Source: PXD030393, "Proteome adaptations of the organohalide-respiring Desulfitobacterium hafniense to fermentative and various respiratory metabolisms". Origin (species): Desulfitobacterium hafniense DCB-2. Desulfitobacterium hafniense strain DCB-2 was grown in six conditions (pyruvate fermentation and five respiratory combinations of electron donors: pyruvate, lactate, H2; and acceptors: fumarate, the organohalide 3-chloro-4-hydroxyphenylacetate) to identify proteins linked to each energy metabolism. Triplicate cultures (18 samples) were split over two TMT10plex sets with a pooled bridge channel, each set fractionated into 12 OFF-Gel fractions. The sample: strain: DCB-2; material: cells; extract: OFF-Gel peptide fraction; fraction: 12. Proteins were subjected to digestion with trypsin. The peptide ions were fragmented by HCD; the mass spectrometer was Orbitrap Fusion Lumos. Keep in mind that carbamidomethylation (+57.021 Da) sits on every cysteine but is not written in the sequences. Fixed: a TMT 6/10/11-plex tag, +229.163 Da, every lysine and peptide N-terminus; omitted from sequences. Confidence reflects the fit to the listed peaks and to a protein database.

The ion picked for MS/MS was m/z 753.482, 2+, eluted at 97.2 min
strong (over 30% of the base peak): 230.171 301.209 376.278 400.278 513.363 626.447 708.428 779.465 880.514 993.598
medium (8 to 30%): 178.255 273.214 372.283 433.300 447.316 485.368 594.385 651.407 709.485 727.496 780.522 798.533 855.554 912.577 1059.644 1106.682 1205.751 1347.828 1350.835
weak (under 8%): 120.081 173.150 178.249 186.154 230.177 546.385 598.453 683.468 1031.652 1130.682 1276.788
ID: AVILTAGGFAK - 0.99
Mods: only the fixed ones
Chemical formula: C65[13C]8H122N14[15N]2O17
Theoretical neutral mass: 1504.9383 Da
Bonds covered: 10 of 10
Protein match: Succinate dehydrogenase (Dhaf_0773, B8FWV1)
Residues: 272-282
Protein's organism: Desulfitobacterium hafniense
Order not shown by the fragments: none
Identified fragments:
* 400.28 = b2
* 230.17 = intact tag
* 301.21 = b1
* 513.36 = b3
* 880.51 = y7
* 626.45 = b4
* 376.28 = y1
* 779.47 = y6
* 993.60 = y8
* 708.43 = y5
* 372.28 = a2
* 727.50 = b5
* 447.32 = y2
* 273.21 = a1
* 1106.68 = y9
* 651.41 = y4
* 1205.75 = y10
* 485.37 = a3
* 912.58 = b8
* 709.49 = b5-H2O
* 798.53 = b6
* 594.39 = y3
* 855.55 = b7
* 780.52 = b6-H2O
* 1059.64 = b9
* 120.08 = Imm-F
* 1130.68 = b10
* 1031.65 = a9
* 598.45 = a4